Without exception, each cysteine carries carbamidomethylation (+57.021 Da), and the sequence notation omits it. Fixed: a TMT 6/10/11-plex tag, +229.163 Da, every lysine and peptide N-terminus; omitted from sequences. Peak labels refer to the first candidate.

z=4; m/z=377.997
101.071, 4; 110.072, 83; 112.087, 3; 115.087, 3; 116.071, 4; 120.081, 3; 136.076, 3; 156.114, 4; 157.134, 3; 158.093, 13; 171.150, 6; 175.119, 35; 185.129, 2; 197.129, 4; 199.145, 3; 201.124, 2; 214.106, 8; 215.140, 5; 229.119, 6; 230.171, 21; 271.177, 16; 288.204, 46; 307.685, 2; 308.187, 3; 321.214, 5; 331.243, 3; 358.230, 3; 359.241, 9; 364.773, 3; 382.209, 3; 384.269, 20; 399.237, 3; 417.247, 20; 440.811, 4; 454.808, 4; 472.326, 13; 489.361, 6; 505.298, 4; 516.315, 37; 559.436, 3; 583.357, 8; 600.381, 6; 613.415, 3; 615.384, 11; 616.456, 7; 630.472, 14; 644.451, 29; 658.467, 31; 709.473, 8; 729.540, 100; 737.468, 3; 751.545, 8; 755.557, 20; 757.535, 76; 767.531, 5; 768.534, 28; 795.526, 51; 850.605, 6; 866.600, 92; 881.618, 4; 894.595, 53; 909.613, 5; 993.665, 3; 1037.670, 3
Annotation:
y1+: 175.119
y2+: 288.204
y3+: 417.247
y4+: 516.315
y5+: 615.384
y8+++: 308.187
b2+: 644.451
b3+: 757.535
b4+: 894.595
b5+: 993.665
y1-NH3+: 158.093
y2-NH3+: 271.177
y3-H2O+: 399.237
a1+: 559.436
a2+: 616.456
a3+: 729.540
a4+: 866.600
int VV-CO: 171.150
int VV: 199.145
int VE-CO: 201.124
int VE: 229.119
immonium H: 110.072
immonium R-NH3: 112.087
intact tag: 230.171
Putative peptide: KGLHVVEIR - 99%
Mods: only the fixed ones; Theoretical neutral mass: 1507.9604 Da; Bond coverage: 8 of 8; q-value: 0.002; Protein: Small ribosomal subunit protein uS5m (MRPS5, P82675); Residues: 366-374; Species: Homo sapiens; Measured neutral mass: 1507.959 Da; Order not fixed by the main ion series: none

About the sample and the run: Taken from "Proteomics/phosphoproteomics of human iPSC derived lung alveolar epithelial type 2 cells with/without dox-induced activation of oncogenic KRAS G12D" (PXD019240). Taxon: Homo sapiens. Digestion: trypsin. Spectra from Q Exactive HF-X. Fragment m/z values are singly charged equivalents where a charge could be assigned, and as recorded otherwise.